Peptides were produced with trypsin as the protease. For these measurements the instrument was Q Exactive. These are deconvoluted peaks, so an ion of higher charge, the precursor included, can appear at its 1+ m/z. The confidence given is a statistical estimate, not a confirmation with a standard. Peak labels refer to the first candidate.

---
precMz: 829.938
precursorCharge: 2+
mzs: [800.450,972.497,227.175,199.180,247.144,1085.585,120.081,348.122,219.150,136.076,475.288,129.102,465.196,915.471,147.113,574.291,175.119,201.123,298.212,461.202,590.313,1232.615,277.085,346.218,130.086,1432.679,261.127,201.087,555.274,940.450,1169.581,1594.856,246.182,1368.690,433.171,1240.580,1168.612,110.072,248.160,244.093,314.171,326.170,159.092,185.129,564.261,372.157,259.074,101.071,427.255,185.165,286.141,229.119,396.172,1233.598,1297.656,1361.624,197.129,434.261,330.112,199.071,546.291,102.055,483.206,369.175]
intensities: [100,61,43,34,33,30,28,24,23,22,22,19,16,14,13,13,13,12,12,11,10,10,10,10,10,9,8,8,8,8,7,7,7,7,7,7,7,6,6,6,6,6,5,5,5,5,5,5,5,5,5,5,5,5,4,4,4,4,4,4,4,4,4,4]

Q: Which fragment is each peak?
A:
mz,ion
147.113,y1
246.182,y2
475.288,y4
590.313,y5
800.450,y7
915.471,y8
972.497,y9
1085.585,y10
1232.615,y11
227.175,b2
298.212,b3
427.255,b4
574.291,b5
129.102,y1-H2O
130.086,y1-NH3
1168.612,y11-CH4SO
1297.656,y12-CH4SO
199.180,a2
546.291,a5
185.129,int(LA)
201.087,int(AE)
201.123,int(LD-CO)
229.119,int(LD)
259.074,int(EM[+15.9949]-H2O)
261.127,int(M[+15.9949]L)
277.085,int(EM[+15.9949])
286.141,int(LGD)
314.171,int(LAE)
326.170,int(DPL)
330.112,int(AEM[+15.9949]-H2O)
348.122,int(AEM[+15.9949])
555.274,int(PLDTQ)
101.071,immonium Q
102.055,immonium E

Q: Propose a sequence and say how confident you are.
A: LLAEM[+15.9949]LGDPLDTQVK (confidence 99%)

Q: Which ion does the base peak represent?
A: m/z 800.450 is labelled y7, which refers to the last 7 residues (PLDTQVK), charge 1+.

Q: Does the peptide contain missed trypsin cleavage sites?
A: Zero.

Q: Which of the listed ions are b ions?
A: b2, b3, b4 and b5.